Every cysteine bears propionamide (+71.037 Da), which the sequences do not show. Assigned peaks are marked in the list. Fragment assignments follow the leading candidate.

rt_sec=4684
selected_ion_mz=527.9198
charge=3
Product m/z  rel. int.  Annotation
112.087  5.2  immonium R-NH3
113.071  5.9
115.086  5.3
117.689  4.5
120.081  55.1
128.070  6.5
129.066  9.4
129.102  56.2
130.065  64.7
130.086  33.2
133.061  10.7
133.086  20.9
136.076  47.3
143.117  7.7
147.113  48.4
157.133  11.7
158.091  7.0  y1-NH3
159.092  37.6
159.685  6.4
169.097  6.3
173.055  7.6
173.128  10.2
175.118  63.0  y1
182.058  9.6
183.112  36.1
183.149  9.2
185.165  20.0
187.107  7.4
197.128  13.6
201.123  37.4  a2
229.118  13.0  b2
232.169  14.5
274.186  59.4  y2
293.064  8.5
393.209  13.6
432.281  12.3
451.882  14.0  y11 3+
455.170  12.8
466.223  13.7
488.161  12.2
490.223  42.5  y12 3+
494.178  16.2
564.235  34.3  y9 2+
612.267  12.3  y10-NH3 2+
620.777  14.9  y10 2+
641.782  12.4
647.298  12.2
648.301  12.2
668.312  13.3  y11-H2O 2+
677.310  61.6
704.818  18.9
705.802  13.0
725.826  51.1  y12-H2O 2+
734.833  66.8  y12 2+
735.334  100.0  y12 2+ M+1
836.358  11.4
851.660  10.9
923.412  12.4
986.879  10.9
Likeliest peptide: LDLIAQQMMPEVR plus a calcium ion in place of two protons (+37.947 Da), site not determined (0.90)
Measured neutral mass: 1580.738 Da

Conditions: In terms of species, the sample is from Homo sapiens. Conditions of this sample: material: brain tissue, Brodmann area 39; extract: sarkosyl-insoluble fraction; clinical group: Pick's disease. Digest: trypsin. MS2 spectra: HCD, acquired on Q Exactive HF.